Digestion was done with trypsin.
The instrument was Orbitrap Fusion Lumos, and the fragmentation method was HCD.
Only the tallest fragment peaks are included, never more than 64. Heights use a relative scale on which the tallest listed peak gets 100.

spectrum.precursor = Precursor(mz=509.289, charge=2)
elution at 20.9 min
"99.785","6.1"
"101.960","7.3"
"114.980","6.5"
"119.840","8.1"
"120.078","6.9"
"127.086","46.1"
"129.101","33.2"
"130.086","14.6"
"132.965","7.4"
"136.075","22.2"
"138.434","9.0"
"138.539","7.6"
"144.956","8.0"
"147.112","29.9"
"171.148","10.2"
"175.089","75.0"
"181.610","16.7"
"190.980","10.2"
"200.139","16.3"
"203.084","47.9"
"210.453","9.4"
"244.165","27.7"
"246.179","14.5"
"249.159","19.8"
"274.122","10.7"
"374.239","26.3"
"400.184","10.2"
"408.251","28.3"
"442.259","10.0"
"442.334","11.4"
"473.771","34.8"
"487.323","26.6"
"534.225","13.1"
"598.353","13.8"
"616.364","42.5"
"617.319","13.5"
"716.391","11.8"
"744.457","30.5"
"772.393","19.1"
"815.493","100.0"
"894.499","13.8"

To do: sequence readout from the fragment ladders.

With a charge of 2+, the precursor at m/z 509.289 amounts to 1016.563 Da as a neutral molecule.

y series read C-terminus first; origin at water plus a proton (19.018):
y1 147.112: +128.094 = K
y2 246.179: +99.067 = V
y 374.239: +128.060 = a gap consistent with Q, or A + G
y 487.323: +113.084 = L/I
y 616.364: +129.041 = E
y 744.457: +128.093 = K
y 815.493: +71.036 = A
End of the y ladder to MH+: 202.08 = a gap consistent with A + M, or D + S, or T + T

b ladder, starting at 1.007 for a proton, read from the N-terminus:
b2 203.084: +202.077 = a gap consistent with A + M, or D + S, or T + T
b3 274.122: +71.038 = A
b 772.393: +498.271 = unidentified residues
What remains between the final b ion and the whole peptide (MH+, less water)? 227.17 = a gap consistent with K + V

What the steps support is {202.077}AKEL{128.060}VK; they leave the rest open. Read L as L or I.

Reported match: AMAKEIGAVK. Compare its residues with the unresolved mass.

202.077 Da is AM, whose residues add up to 202.078.
128.060 Da is GA, whose residues add up to 128.059.
Peptide mass: 1016.569 Da (calculated).

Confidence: 99%
Explained peaks: 129.101 is y1-H2O, 130.086 is y1-NH3, 147.112 is y1, 175.089 is a2, 200.139 is internal AK, 203.084 is b2, 244.165 is y5++, 246.179 is y2, 274.122 is b3, 374.239 is y4, 408.251 is y8++, 473.771 is y9++, 487.323 is y5, 598.353 is y6-H2O, 616.364 is y6, 744.457 is y7, 772.393 is b8, 815.493 is y8